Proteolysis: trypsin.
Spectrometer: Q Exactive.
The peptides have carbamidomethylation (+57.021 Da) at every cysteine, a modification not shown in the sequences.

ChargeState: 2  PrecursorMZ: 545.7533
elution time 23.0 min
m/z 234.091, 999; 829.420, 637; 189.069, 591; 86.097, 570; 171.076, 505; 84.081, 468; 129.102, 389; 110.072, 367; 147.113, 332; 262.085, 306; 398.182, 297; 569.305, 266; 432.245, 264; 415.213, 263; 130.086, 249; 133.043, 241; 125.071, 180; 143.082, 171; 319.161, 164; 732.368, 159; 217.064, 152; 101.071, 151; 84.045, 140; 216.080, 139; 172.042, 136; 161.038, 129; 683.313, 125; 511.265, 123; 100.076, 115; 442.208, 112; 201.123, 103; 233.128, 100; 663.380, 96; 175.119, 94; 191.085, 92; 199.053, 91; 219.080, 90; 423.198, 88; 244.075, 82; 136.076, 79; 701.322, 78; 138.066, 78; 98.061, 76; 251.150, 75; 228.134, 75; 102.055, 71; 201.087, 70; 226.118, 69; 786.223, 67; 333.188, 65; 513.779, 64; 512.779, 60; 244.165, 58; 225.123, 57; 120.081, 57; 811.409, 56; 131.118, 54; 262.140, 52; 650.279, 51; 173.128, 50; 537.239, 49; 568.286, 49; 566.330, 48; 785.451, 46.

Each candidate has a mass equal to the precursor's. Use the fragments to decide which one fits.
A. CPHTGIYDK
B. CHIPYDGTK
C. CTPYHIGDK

Candidate C. How many b and y ions does each candidate match? 2 for A, 1 for B and 9 for C.

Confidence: secure, 99%
Interpreted peaks: 84.081 [K-NH3 immonium] | 86.097 [L/I immonium] | 110.072 [H immonium] | 129.102 [y_1-H2O+] | 130.086 [y_1-NH3+] | 133.043 [a_1+] | 136.076 [Y immonium] | 147.113 [y_1+] | 234.091 [a_2+] | 244.075 [b_2-H2O+] | 251.150 [int(HI)] | 262.085 [b_2+] | 262.140 [y_2+] | 319.161 [y_3+] | 398.182 [int(PYH)] | 415.213 [y_7++] | 423.198 [int(HIGD)] | 432.245 [y_4+] | 511.265 [int(PYHI)] | 537.239 [prec-NH3++] | 568.286 [int(PYHIG)] | 569.305 [y_5+] | 683.313 [int(PYHIGD)] | 732.368 [y_6+] | 811.409 [y_7-H2O+] | 829.420 [y_7+]